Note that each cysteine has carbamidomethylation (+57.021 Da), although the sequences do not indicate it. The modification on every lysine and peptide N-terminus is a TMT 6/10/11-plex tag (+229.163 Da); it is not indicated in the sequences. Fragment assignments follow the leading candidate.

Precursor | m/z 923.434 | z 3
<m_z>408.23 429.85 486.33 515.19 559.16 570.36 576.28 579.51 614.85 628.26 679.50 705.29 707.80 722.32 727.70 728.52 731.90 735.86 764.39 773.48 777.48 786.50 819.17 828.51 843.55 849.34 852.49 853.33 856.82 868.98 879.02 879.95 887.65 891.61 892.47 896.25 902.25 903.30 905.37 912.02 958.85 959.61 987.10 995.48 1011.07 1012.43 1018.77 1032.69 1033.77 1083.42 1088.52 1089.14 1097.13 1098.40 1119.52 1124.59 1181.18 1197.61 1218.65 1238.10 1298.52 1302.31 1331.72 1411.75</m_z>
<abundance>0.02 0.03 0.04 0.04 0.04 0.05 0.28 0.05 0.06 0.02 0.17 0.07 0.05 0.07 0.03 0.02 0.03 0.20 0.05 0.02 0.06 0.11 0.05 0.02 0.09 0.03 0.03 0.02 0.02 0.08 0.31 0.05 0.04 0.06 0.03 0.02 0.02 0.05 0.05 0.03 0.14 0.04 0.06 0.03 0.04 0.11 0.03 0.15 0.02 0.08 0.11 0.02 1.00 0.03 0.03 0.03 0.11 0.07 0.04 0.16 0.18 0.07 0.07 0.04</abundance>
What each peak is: y3 = 408.23; b6++ = 486.33; y5 = 576.28; b9++ = 614.85; b10++ = 679.50; y6 = 705.29; b11++ = 735.86; b12++ = 786.50; b13++ = 843.55; y7 = 852.49; b14++ = 879.02; b15++ = 958.85; y8 = 1012.43; b16++ = 1032.69; y9 = 1083.42; b17-NH3++ or b17-H2O++ = 1088.52; b17++ = 1097.13; b19++ = 1181.18; y10 = 1197.61; b20++ = 1238.10; y11 = 1298.52; b21++ = 1302.31; y12 = 1411.75
Best hit: AYHEQLSVAEITNACFEPANQM[+15.9949] [firm, 99%]
PTMs: oxidation on M22 | Backbone bonds with an ion: 13 of 21 | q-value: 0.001 | Measured neutral mass: 2767.280 Da | Peptide ends: one end was not made by the enzyme | Residues the ladder does not order: A1-L6, S7-A9, P18-A19

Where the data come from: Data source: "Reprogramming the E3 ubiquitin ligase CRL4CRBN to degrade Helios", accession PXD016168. The sample material stems from Homo sapiens. Recorded for this sample: run type: fraction series; strain: Jurkat; material: cells; health: T-cell acute lymphoblastic leukemia cell line; time: 4 hours; tmt channels: vehicle (DMSO) x3, ALV1 1 µM, ALV2 1 µM; fraction: 11. The digesting enzyme was trypsin. Note that the data were acquired on Orbitrap Fusion Lumos with CID fragmentation. MS2 resolution: low (0.5 m/z tolerance).